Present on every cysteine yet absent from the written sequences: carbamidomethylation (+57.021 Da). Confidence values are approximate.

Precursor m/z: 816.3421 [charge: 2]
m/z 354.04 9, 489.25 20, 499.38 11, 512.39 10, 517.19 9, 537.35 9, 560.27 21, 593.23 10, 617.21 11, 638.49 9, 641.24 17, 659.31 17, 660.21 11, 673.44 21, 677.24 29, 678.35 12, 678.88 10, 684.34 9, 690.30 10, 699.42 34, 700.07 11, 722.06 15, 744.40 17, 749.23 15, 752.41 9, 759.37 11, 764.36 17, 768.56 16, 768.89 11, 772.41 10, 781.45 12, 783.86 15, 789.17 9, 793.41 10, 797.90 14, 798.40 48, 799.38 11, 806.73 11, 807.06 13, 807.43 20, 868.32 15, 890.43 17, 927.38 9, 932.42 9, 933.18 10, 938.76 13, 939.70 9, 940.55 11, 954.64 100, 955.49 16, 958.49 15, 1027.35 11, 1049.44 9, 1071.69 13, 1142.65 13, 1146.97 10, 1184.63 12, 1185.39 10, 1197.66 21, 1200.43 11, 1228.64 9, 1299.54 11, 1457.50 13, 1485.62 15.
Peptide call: GMQDCLYM(ox)GNIDAK
Certainty: probable, 90%
Chemical formula: C66H106N18O24S3
Backbone bonds with an ion: 7 of 13
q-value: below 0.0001
Measured neutral mass: 1630.670 Da
Ion assignments: 560.27 is y5; 617.21 is y6; 677.24 is a6; 764.36 is y7; 807.43 is precursor-H2O++; 868.32 is b7; 927.38 is y8; 1200.43 is y10; 1299.54 is b11; 1485.62 is b13

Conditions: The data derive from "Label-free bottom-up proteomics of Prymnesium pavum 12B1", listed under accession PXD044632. The sample analysed here came from Prymnesium parvum. Conditions of this sample: strain: 12B1; material: lyophilized cell pellet; extract: tryptic peptides (urea/SDS lysate). Digest: trypsin. Spectra from Orbitrap Fusion, fragmentation method CID. Expect fragment mass errors of up to 0.5 m/z.